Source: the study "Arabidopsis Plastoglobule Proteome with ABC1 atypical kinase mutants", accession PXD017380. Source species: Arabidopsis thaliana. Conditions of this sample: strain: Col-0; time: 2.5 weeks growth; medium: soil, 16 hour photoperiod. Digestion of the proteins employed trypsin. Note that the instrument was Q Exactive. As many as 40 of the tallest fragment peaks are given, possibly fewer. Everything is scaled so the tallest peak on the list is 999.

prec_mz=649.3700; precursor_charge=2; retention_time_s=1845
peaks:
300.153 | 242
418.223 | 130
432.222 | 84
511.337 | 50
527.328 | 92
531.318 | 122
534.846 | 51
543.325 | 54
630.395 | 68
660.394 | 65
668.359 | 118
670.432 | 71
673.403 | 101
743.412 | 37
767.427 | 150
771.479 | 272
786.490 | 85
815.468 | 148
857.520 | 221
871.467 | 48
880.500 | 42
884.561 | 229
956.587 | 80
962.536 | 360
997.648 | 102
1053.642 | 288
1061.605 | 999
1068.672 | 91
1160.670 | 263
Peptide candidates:
  HVVFGQVVKGLD | 0.99
Monoisotopic mass: 1296.7190 Da
Intensity explained: 48%
Backbone bonds with an ion: 6 of 11
Species: Arabidopsis thaliana
Neutral mass: 1296.725 Da
Specificity: one end was not made by the enzyme
Residues the ladder does not order: G5-Q6, V8-D12
Matched peaks: y5 (531.32), y6 (630.40), y8 (815.47), y9 (962.54), y10 (1061.61), y11 (1160.67), b6 (668.36), b7 (767.43)